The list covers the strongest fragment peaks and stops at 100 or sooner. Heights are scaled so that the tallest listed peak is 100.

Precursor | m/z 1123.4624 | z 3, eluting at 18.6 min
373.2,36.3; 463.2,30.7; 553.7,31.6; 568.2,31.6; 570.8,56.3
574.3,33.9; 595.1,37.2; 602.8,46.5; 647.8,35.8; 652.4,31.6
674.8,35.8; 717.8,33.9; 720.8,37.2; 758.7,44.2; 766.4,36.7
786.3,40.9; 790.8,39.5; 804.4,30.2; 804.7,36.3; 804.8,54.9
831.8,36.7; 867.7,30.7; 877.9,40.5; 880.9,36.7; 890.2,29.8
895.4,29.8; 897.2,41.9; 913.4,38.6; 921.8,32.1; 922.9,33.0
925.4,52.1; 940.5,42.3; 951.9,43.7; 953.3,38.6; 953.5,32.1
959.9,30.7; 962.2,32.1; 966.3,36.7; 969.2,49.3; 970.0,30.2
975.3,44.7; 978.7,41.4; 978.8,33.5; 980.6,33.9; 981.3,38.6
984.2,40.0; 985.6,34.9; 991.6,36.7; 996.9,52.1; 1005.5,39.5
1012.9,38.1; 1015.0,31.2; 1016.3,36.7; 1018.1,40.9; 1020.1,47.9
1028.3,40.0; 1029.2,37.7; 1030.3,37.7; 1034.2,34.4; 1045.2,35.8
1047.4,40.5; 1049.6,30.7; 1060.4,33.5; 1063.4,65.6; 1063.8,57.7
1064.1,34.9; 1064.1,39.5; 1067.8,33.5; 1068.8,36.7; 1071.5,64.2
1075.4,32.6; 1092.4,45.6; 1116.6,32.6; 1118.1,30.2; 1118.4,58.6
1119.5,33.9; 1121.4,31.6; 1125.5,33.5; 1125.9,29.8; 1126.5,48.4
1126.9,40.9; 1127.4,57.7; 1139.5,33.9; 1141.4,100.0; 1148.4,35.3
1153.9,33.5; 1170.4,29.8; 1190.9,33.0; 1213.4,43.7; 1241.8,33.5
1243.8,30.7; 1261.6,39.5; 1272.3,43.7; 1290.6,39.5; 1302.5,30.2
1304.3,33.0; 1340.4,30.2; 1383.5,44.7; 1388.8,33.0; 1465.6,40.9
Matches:
1. GFGGGSEENKEEGGASDPAAAQGM(+15.99)TREEYEEY [90%]
Modified residues: oxidation on M24 | Mass error: -1.2 ppm | From protein: Complexin-4 (CPLX4, Q7Z7G2) | Species: Homo sapiens
Peak identities: 1118.4 -> y8; 804.8 -> b17++; 1092.4 -> b11; 1383.5 -> b28++; 1119.5 -> y8 M+1; 463.2 -> b6; 959.9 -> b21++; 1125.9 -> b24++

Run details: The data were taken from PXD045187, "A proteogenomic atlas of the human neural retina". Source organism: Homo sapiens. Experimental condition: material: neural retina; clinical group: healthy (no visual impairment). Digestion enzyme: chymotrypsin. Source instrument: timsTOF Pro 2. Fragment m/z values are accurate only to about 0.5.